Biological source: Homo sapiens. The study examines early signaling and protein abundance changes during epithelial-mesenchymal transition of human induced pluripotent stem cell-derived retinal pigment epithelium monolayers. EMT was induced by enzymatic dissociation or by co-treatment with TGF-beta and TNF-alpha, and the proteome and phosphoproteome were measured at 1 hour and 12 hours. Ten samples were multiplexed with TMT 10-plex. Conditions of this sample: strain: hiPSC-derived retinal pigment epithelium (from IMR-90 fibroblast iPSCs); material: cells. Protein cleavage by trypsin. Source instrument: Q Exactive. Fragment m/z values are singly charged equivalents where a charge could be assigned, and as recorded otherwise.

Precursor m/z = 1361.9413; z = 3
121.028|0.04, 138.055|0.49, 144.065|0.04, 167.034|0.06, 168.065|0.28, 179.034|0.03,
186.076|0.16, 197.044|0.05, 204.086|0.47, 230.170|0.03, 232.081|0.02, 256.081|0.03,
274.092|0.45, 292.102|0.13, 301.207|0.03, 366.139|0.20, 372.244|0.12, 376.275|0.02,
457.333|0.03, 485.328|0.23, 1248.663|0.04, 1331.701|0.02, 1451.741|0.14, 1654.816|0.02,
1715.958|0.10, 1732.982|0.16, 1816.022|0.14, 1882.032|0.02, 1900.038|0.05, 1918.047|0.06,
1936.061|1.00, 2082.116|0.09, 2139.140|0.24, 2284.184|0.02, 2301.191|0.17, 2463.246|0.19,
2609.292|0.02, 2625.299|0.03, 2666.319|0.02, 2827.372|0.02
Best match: (+229.16)-AAIPSALDTN(+2350.83)SSK(+229.16)
Probability correct: 90%
PTMs: a TMT 6/10/11-plex tag on the N-terminus, an N-glycan of composition HexNAc4Hex5Fuc1NeuAc2 on N10 and a TMT 6/10/11-plex tag on K13
Theoretical neutral mass: 4082.8076 Da
Precursor error: -1.4 ppm
Cleavages seen: 4 of 12
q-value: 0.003
Protein: Galectin-3-binding protein (LGALS3BP, Q08380)
Location: 542-554
Taxon: Homo sapiens
Order taken from the database: P4-S12
Marked peaks:
- HexNAc fragment oxonium, 138.055
- HexNAc fragment oxonium, 144.065
- HexNAc-2H2O oxonium, 168.065
- HexNAc-H2O oxonium, 186.076
- HexNAc oxonium, 204.086
- cleaved tag, 230.170
- NeuAc-H2O oxonium, 274.092
- NeuAc oxonium, 292.102
- b1, 301.207
- HexHexNAc oxonium, 366.139
- b2, 372.244
- y1, 376.275
- a3, 457.333
- b3, 485.328
- y10, 1248.663
- Y0, 1732.982
- Y1, 1936.061
- Y1+Fuc, 2082.116
- Y2, 2139.140
- Y3, 2301.191
- Y4, 2463.246
- Y5, 2625.299